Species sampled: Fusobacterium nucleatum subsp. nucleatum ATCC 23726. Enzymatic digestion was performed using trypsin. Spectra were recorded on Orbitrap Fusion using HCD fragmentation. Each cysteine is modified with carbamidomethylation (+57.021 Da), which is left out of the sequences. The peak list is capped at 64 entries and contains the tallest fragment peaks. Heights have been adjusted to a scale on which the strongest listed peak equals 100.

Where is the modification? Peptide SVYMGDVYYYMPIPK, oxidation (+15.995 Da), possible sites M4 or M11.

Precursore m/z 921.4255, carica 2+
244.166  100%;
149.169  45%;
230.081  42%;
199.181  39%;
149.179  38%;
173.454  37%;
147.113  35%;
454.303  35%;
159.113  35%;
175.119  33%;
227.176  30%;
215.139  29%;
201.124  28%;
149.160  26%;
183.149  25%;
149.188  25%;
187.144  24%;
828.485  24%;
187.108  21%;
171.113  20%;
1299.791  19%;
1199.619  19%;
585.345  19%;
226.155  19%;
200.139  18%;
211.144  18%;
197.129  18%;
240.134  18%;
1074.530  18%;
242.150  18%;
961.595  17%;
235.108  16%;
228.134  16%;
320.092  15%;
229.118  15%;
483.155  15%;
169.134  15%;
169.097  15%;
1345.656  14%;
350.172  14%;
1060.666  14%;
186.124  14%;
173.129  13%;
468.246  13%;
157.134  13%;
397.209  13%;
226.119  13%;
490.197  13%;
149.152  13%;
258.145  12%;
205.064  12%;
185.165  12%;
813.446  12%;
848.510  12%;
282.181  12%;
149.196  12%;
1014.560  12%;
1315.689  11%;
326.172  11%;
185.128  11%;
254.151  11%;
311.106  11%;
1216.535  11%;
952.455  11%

The peptide is SVYM[Oxidation]GDVYYYMPIPK, with the modification on M4. Checked against y5 at 585.345, y8 at 1074.530 and y11 at 1345.656: M4 fits, no fit for M11.

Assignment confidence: confident, 99%
Peak annotations:
* 147.113 = y1
* 244.166 = y2
* 454.303 = y4
* 585.345 = y5
* 1074.530 = y8
* 1345.656 = y11
* 187.108 = b2
* 350.172 = b3
* 226.155 = y2-H2O
* 169.097 = b2-H2O
* 159.113 = a2
* 320.092 = internal M[Oxidation]GD
* 483.155 = internal YM[Oxidation]GD
* 490.197 = internal YYY